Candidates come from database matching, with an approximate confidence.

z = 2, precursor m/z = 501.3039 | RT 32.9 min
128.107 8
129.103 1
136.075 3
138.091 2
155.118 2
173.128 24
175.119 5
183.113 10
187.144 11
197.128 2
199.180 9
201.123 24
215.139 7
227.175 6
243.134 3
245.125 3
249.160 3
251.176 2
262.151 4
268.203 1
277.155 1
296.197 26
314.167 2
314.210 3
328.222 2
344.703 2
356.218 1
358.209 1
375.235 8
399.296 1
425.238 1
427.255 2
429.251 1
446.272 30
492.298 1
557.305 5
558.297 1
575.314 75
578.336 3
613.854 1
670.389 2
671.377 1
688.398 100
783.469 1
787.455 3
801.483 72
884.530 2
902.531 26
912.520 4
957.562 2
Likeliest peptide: VTILEAISR
Posterior probability: 0.99
Modifications: none; Formula: C44H80N12O14; Calculated mass: 1000.5917 Da; Bonds covered: 8 of 8; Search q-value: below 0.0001; Species: Akkermansia muciniphila; Precursor neutral mass: 1000.593 Da; Order taken from the database: none
Peaks accounted for:
a2: 173.128
y1: 175.119
b2-H2O: 183.113
TI-CO internal: 187.144
TI-H2O internal: 197.128
IL-CO internal: 199.180
b2: 201.123
TI internal: 215.139
IL internal: 227.175
LE internal: 243.134
y2-NH3: 245.125
y2: 262.151
b3-H2O: 296.197
b3: 314.210
TIL internal: 328.222
y6 2+: 344.703
ILE internal: 356.218
y3-NH3: 358.209
y3: 375.235
ILEA internal: 427.255
y4: 446.272
precursor-H2O 2+: 492.298
y5-H2O: 557.305
y5: 575.314
y6-H2O: 670.389
y6-NH3: 671.377
y6: 688.398
y7-H2O: 783.469
y7: 801.483
y8: 902.531

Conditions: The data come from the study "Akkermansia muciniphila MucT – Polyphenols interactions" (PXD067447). In terms of species, the sample is from Akkermansia muciniphila ATCC BAA-835. Sample details: strain: MucT (ATCC BAA-835); material: cells; medium: basal medium; treatment: vehicle control; time: 12 h. Proteins were proteolysed with trypsin. Fragment spectra were generated by HCD and measured on Orbitrap Exploris 480.